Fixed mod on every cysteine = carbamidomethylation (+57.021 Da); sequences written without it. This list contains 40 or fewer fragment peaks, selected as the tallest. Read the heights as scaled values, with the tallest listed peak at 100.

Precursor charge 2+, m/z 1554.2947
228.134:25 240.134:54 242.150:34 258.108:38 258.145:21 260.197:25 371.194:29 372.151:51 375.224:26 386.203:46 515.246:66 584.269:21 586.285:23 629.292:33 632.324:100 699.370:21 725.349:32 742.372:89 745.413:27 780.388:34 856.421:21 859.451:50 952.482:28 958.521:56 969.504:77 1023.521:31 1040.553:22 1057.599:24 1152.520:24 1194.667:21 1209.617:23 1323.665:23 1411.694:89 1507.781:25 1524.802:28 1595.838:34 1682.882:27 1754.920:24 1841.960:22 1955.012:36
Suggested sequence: [Carbamyl]-TIQENLNLALNSASAIGCHVVNIGAEDLK [99%]
Mods: carbamylation on the N-terminus
Error: +1.0 ppm
Bond coverage: 20 of 28
Protein: Plastin-2 (LCP1, P13796)
Taxon: Homo sapiens
Stretches of unproven order: T1-I2, L10-A13, G17-C18, G24-E26, L28-K29
Peak labels: 260.197 [y2], 375.224 [y3], 632.324 [y6], 745.413 [y7], 859.451 [y8], 958.521 [y9], 1057.599 [y10], 1194.667 [y11], 1411.694 [y13], 1524.802 [y14], 1595.838 [y15], 1682.882 [y16], 258.145 [b2], 386.203 [b3], 515.246 [b4], 629.292 [b5], 742.372 [b6], 856.421 [b7], 969.504 [b8], 1040.553 [b9], 1507.781 [y14-NH3], 240.134 [b2-H2O], 725.349 [b6-NH3], 952.482 [b8-NH3], 1023.521 [b9-NH3], 228.134 [NL internal], 242.150 [IQ internal], 258.108 [QE internal], 371.194 [IQE internal], 372.151 [QEN internal]

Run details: Sample origin: Homo sapiens. Fragmentation type: HCD.